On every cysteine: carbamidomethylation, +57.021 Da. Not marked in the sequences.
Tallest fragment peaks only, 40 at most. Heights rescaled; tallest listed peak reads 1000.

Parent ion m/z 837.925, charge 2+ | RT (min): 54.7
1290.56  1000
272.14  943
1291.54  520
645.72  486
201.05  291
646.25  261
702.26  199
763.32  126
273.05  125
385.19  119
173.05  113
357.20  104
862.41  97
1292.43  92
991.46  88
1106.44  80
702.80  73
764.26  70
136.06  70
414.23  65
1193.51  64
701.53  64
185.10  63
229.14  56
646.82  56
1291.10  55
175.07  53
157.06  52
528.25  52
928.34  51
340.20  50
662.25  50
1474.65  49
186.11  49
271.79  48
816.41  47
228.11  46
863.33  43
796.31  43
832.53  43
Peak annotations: {"y1 +R": 175.07, "y5": 662.25, "y6 +T": 763.32, "y7 +V": 862.41, "y8 +E": 991.46, "y9 +D": 1106.44, "y10 +S": 1193.51, "y11 +P": 1290.56, "y11++": 645.72, "y12++ +L": 702.26, "y13 +A": 1474.65, "b2 +SI": 201.05, "b3 +A": 272.14, "b4 +L": 385.19, "y1-H2O": 157.06, "b8-NH3": 796.31, "a2": 173.05, "a4": 357.20, "y6 iso1": 764.26, "y7 iso1": 863.33}
Sequence: SIALPSDEVTCLVDR
How sure: 0.99
Could also be: none found
PTMs: only the fixed ones
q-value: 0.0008
Observed mass: 1673.835 Da
Residues the ladder does not order: S1-I2, C11-D14

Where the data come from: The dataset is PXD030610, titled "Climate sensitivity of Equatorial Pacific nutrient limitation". Experimental condition: organism: marine plankton community; material: filtered near-surface seawater particles. The proteins were cleaved with trypsin. The experiment used Orbitrap Fusion as its mass spectrometer. Expect fragment mass errors of up to 0.5 m/z.